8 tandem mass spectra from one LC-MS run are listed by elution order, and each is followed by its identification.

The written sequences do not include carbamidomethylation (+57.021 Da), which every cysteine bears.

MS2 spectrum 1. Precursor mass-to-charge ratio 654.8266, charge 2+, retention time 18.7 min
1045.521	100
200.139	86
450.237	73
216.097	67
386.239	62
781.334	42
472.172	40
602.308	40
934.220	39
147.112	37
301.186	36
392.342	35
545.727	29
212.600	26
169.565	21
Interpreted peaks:
147.112 y1
200.139 b2
301.186 b3
386.239 y4-CH4SO
450.237 y4
781.334 y7
1045.521 y10-CH4SO
Proposed peptides: {"AKTNLDTDGM[Oxidation]VK": "90%"}
Error: -0.4 ppm | Organism: Madurella mycetomatis | Measured neutral mass: 1307.639 Da | Residues the ladder does not order: A1-K2, N4-L5, D6-D8, G9-V11

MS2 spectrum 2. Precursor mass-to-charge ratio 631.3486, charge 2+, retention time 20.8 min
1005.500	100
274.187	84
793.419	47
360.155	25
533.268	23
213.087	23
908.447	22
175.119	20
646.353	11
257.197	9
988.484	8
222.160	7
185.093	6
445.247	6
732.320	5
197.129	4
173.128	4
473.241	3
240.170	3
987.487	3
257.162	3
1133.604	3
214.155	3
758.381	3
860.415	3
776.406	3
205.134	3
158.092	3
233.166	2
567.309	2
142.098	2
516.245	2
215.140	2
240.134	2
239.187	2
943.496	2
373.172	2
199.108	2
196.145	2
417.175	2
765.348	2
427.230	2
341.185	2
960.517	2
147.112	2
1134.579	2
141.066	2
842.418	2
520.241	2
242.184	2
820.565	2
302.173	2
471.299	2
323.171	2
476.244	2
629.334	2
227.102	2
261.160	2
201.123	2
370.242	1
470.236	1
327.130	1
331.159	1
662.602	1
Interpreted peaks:
158.092 y1-NH3
175.119 y1
185.093 int(PD-CO)
213.087 int(PD)
233.166 int(FI-CO)
239.187 b2-H2O
240.170 b2-NH3
257.162 y2-NH3
257.197 b2
261.160 int(FI)
274.187 y2
360.155 int(PDF)
373.172 int(IGSD)
473.241 int(PDFI)
476.244 y4
516.245 y5-NH3
533.268 y5
646.353 y6
793.419 y7
908.447 y8
987.487 y9-H2O
988.484 y9-NH3
1005.500 y9
1133.604 y10
Proposed peptides: {"KKPDFIGSDVR": "99%"}
Error: +0.0 ppm | Organism: Madurella mycetomatis | Measured neutral mass: 1260.683 Da | Residues the ladder does not order: S8-D9

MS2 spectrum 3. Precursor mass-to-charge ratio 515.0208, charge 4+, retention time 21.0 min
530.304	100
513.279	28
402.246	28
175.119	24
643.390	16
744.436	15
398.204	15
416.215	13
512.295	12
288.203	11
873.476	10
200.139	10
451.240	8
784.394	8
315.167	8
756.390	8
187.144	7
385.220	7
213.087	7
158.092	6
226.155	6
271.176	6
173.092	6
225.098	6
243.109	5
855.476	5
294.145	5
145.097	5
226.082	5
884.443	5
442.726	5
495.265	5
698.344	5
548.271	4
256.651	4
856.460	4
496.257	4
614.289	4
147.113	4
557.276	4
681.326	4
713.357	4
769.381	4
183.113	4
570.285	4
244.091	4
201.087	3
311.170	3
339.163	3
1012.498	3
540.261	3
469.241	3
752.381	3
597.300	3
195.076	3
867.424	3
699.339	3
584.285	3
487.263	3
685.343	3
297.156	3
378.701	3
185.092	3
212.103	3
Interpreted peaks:
145.097 int(TA-CO)
158.092 y1-NH3
173.092 int(TA)
175.119 y1
183.113 b2-NH3
200.139 b2
201.087 int(AE)
226.155 int(PK)
243.109 int(QN)
244.091 int(DQ)
271.176 y2-NH3
288.203 y2
297.156 b3-H2O
315.167 b3
378.701 b7²⁺
385.220 y3-NH3
398.204 b4-H2O
402.246 y3
416.215 b4
442.726 b8²⁺
469.241 int(PKDQ)
512.295 y4-H2O
513.279 y4-NH3
530.304 y4
548.271 b10-H2O²⁺
557.276 b10²⁺
584.285 b11-NH3²⁺
597.300 int(PKDQQ)
643.390 y5
698.344 int(PKDQQT)
699.339 b13-NH3²⁺
744.436 y6
756.390 b7
855.476 y7-H2O
856.460 y7-NH3
867.424 b8-NH3
873.476 y7
884.443 b8
1012.498 b9
Proposed peptides: {"KADTPKDQQTAETIQNIR": "99%"}
Error: -0.4 ppm | Organism: Madurella mycetomatis | Measured neutral mass: 2056.054 Da | Residues the ladder does not order: K1-A2, P5-D7

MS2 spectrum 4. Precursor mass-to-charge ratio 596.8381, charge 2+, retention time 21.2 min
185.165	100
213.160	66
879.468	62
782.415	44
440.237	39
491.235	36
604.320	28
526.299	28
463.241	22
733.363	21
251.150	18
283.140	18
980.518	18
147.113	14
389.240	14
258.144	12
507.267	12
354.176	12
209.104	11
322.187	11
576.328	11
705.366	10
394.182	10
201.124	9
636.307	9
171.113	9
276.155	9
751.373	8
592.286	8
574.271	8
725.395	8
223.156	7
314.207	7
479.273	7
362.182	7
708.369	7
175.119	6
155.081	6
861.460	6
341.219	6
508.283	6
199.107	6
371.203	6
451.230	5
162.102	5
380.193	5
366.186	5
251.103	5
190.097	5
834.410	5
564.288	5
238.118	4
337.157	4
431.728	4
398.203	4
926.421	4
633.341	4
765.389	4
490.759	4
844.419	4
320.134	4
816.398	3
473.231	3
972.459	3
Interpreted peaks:
147.113 y1
155.081 int(PG)
171.113 int(TP-CO)
185.165 a2
199.107 int(TP)
201.124 int(VT)
209.104 int(AH)
213.160 b2
223.156 int(HL-CO)
251.150 int(HL)
258.144 y2-H2O
276.155 y2
283.140 int(PGQ)
314.207 b3
322.187 int(AHL)
354.176 int(PGQA)
362.182 int(HLE-H2O)
380.193 int(HLE)
389.240 y3
394.182 int(GQAH)
431.728 y8-NH3²⁺
440.237 y8²⁺
451.230 int(AHLE)
490.759 y9²⁺
491.235 int(PGQAH)
508.283 y4-H2O
526.299 y4
604.320 int(PGQAHL)
708.369 y6-NH3
725.395 y6
765.389 y7-NH3
782.415 y7
861.460 y8-H2O
879.468 y8
980.518 y9
Proposed peptides: {"LVTPGQAHLEK": "99%"}
Error: +0.4 ppm | Organism: Madurella mycetomatis | Measured neutral mass: 1191.662 Da | Residues the ladder does not order: L1-V2, Q6-A7

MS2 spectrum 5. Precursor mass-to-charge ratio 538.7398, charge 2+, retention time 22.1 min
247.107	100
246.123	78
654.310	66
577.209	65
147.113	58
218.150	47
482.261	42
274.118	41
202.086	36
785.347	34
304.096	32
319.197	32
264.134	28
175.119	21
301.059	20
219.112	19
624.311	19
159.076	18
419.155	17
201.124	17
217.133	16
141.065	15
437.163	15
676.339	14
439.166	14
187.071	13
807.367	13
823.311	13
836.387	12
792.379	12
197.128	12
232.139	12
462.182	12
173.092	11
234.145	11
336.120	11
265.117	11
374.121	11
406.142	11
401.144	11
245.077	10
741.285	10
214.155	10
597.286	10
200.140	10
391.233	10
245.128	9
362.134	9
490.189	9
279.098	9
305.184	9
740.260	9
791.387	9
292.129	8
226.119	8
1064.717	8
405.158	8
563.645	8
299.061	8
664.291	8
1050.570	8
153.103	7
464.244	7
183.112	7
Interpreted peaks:
147.113 y1
200.140 y2-H2O
201.124 y2-NH3
218.150 y2
264.134 a2
274.118 b2-H2O
292.129 b2
304.096 int(MGD)
319.197 y3
336.120 int(GDY)
405.158 b3-H2O
406.142 b3-NH3
437.163 int(GDYT)
462.182 b4-H2O
482.261 y4
577.209 b5-H2O
597.286 y5
654.310 y6
785.347 y7
Proposed peptides: {"QYMGDYTAK": "99%"}
Error: +0.6 ppm | Organism: Madurella mycetomatis | Measured neutral mass: 1075.465 Da | Residues the ladder does not order: Q1-Y2

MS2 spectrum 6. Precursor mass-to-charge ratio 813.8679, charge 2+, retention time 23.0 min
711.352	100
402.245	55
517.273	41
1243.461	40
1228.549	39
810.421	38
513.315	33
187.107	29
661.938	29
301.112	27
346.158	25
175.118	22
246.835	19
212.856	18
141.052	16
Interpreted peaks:
175.118 y1
187.107 int(VS)
402.245 y3
517.273 y4
711.352 y6
810.421 y7
1228.549 y11
Proposed peptides: {"[Gln->pyro-Glu]-QTVSGSNCVGHDINR": "90%"}
Error: -0.2 ppm | Organism: Madurella mycetomatis | Measured neutral mass: 1625.721 Da | Residues the ladder does not order: Q1-S4, G5-C8, G10-H11, I13-N14

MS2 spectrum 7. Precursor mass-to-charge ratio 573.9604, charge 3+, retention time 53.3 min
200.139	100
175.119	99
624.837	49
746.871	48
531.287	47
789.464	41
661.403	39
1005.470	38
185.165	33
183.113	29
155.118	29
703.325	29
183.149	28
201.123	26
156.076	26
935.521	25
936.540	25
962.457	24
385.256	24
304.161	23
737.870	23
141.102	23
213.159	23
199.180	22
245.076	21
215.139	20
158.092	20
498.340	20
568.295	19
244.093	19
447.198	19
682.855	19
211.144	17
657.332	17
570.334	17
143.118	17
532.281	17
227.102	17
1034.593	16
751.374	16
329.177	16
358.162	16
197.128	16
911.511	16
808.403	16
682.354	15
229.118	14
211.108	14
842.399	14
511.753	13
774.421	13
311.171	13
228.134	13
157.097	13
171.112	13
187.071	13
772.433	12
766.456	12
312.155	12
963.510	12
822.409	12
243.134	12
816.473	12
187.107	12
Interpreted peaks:
158.092 y1-NH3
175.119 y1
200.139 a2
211.108 b2-NH3
228.134 b2
304.161 y2
358.162 int(IED)
511.753 y8²⁺
531.287 y4
568.295 y9²⁺
624.837 y10²⁺
682.354 y11²⁺
682.855 y11²⁺ iso1
737.870 y12-H2O²⁺
746.871 y12²⁺
1005.470 y8-NH3
Proposed peptides: {"NIEDLLYRGDNLER": "99%"}
Error: +0.4 ppm | Organism: Madurella mycetomatis | Measured neutral mass: 1718.859 Da | Residues the ladder does not order: N1-I2, Y7-D10, N11-L12

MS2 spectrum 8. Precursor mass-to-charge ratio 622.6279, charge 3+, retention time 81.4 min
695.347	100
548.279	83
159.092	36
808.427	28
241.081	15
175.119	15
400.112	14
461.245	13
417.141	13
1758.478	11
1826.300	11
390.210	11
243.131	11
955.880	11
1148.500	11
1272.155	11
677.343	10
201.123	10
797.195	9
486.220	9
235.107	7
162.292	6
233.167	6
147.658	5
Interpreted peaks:
159.092 immonium W
175.119 y1
235.107 int(FS)
390.210 y3
417.141 int(WDD)
461.245 y4
548.279 y5
677.343 y6-H2O
695.347 y6
808.427 y7
Proposed peptides: {"AAWDDIEEQLFSANTR": "90%"}
Error: +1.5 ppm | Organism: Madurella mycetomatis | Measured neutral mass: 1864.862 Da | Residues the ladder does not order: A1-Q9, N14-T15

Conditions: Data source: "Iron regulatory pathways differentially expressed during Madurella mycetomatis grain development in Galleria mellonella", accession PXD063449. The sample material stems from Madurella mycetomatis. Conditions of this sample: strain: MM55; material: mycelia; treatment: iron limitation; time: 7 days; medium: iron-deplete yeast nitrogen base with glucose and glutamine, pH 6.5; extract: SDS lysate, FASP tryptic digest. The protein sample was treated with trypsin for digestion. MS/MS on Q Exactive, fragmentation by HCD.